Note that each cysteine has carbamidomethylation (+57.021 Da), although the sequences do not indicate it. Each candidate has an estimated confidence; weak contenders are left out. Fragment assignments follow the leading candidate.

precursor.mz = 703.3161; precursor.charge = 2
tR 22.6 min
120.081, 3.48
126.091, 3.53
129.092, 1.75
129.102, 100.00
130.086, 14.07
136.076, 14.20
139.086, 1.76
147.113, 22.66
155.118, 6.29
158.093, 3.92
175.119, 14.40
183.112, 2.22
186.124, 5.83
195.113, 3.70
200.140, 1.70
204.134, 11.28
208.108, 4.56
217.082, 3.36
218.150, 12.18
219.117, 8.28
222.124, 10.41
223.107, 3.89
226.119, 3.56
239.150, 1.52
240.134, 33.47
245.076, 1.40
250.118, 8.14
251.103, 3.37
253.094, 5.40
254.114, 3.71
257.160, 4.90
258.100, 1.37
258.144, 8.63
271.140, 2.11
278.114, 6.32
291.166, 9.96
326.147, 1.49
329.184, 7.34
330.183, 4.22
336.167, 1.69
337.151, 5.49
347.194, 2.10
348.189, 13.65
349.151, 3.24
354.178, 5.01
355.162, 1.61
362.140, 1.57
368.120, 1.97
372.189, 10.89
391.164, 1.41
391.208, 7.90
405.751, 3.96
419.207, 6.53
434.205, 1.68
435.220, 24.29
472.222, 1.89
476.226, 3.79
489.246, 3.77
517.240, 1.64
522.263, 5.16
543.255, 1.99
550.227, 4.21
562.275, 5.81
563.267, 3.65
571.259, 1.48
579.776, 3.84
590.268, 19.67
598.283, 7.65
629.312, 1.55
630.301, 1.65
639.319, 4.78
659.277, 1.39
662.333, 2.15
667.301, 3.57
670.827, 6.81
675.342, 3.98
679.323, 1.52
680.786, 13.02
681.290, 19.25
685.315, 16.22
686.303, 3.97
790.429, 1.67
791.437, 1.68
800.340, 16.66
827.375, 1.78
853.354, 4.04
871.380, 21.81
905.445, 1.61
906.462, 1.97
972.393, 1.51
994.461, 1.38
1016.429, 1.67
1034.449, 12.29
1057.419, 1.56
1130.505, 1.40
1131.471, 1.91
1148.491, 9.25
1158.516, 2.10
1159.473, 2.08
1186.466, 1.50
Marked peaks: {"129.102": "y1-H2O", "130.086": "y1-NH3", "136.076": "imm. Y", "147.113": "y1", "186.124": "y2-H2O", "204.134": "y2", "240.134": "b2-H2O", "258.144": "b2", "291.166": "y3", "348.189": "y4", "349.151": "int. NYA", "354.178": "b3-H2O", "355.162": "b3-NH3", "372.189": "b3", "435.220": "y5", "517.240": "b4-H2O", "598.283": "y6", "667.301": "y7-H2O", "685.315": "y7", "800.340": "y8", "871.380": "y9", "1016.429": "y10-H2O", "1034.449": "y10", "1131.471": "y11-NH3", "1148.491": "y11"}
Match: EKNYADSYSGSGK
Assignment confidence: 0.99
Mods: none
Elemental formula: C59H88N16O24
Calculated monoisotopic mass: 1404.6157 Da
Mass error: +1.4 ppm
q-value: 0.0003
From protein: AAA-ATPase-like domain-containing protein (TDE_2519, Q73JW8)
Species: Treponema denticola

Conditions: Sample organism: Treponema denticola ATCC 35405. The enzyme used for digestion was trypsin. Instrument: Q Exactive (fragmentation by HCD).